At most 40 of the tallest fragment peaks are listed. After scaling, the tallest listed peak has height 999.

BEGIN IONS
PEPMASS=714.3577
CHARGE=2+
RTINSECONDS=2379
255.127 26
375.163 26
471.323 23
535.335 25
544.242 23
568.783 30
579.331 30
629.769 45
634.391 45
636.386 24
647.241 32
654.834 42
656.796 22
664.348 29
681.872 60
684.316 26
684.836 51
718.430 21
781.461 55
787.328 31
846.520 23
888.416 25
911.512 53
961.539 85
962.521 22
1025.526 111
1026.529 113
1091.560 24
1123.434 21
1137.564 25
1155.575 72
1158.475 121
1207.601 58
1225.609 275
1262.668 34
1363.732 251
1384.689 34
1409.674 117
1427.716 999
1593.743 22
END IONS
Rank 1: TTAEN[+0.9840]EFVM[+15.9949]LKK
Conf.: favoured, 70%
Other candidates: anything else (outside chance, 30%)
Precursor neutral mass: 1426.701 Da
Labelled peaks: 471.323 [y4-64] | 568.783 [y9-18(2+)] | 634.391 [y5] | 647.241 [b6] | 654.834 [y11-18(2+)] | 781.461 [y6] | 1025.526 [y8] | 1026.529 [y8 13C] | 1207.601 [y10-18] | 1225.609 [y10]

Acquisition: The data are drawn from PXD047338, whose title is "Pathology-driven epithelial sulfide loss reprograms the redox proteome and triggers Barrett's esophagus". Derived from Homo sapiens. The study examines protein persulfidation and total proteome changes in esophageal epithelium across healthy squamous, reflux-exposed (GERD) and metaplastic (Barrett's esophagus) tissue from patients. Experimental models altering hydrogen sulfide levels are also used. Sample conditions: material: esophageal biopsy. Enzyme: trypsin. Data were collected on timsTOF Pro 2.